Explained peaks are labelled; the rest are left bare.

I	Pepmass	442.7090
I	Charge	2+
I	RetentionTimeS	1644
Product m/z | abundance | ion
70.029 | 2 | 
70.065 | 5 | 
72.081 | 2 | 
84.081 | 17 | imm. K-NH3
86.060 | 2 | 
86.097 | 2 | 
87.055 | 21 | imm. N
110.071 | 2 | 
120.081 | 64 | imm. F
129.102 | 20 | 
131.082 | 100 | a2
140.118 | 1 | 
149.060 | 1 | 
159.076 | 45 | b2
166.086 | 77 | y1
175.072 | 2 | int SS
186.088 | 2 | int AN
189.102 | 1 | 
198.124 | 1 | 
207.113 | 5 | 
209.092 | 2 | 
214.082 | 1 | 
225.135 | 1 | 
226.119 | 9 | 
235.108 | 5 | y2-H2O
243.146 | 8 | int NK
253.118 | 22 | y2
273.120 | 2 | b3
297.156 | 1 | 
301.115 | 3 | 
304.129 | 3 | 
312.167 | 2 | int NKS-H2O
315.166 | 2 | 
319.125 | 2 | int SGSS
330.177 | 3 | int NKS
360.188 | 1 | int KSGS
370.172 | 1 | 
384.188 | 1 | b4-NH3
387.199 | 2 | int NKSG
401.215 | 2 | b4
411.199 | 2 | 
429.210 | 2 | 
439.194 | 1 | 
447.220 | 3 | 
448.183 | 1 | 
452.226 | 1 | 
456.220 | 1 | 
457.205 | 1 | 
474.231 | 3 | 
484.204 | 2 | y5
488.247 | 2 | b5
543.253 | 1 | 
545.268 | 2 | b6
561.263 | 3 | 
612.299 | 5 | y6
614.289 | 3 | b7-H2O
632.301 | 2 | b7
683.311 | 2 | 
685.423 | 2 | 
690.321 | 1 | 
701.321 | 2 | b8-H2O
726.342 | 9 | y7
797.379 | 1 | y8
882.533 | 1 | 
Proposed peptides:
1. SANKSGSSF, 0.99
PTMs: none; Formula: C36H57N11O15; Intensity explained: 81%; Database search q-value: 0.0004; From protein: E3 SUMO-protein ligase RanBP2 (RANBP2, P49792); Position in protein: 1443-1451; Protein's organism: Homo sapiens; Measured neutral mass: 883.403 Da; Residues whose order the peaks leave open: none

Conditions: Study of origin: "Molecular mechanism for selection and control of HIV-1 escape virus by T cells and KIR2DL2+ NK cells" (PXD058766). Species listed for the study: Homo sapiens and Human immunodeficiency virus 1. Conditions of this sample: strain: CD4.221-C*12:02; material: B lymphoblastoid cells; treatment: HIV-1 NL4-3 PolV472A infection; genotype: virus Pol V472A mutant; time: 3 days post infection; extract: HLA class I peptides (W6/32 immunoprecipitation); fraction: even fraction pool. The peptides went into the measurement without being digested by a protease. Analysis was carried out on Q Exactive HF.